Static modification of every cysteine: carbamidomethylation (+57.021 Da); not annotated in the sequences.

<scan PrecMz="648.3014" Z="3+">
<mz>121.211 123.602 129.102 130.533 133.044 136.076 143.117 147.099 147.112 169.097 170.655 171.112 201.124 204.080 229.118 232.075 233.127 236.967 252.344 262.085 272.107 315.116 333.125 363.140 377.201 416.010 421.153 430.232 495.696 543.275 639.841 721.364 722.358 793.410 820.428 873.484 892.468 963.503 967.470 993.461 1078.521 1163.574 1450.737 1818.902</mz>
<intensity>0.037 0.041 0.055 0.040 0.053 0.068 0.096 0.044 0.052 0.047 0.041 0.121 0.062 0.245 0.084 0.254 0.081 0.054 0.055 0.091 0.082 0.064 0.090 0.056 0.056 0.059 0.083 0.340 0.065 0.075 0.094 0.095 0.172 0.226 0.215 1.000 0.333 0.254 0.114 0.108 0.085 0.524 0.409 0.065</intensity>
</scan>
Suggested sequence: CATCPYLGM[+15.9949]PAFKPGEK, probability 90%
Mods: oxidation on M9
Molecular formula: C85H131N21O25S3
Calculated mass: 1941.8787 Da
Precursor error: +1.9 ppm
Backbone bonds with an ion: 6 of 16
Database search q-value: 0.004
Fragment matches:
129.10  y1-H2O
133.04  a1
136.08  immonium Y
143.12  LG-CO internal
147.11  y1
169.10  PA internal
171.11  LG internal
204.08  a2
232.08  b2
262.09  TC internal
315.12  b3-H2O
333.13  b3
421.15  CPY internal
430.23  y4
873.48  y8
1450.74  y13

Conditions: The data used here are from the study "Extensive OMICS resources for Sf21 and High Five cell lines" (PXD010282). The study's record names Spodoptera frugiperda and Trichoplusia ni. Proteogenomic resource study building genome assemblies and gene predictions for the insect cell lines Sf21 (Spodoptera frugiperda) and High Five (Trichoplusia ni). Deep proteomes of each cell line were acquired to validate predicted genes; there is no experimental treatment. Sample conditions: strain: High Five; material: cells; extract: tryptic peptides, high pH reversed-phase prefractionated; method: MaxQuant Andromeda peak list, HCD FTMS. Digestion: trypsin. Charge deconvolution was applied to those fragments whose charge was readable.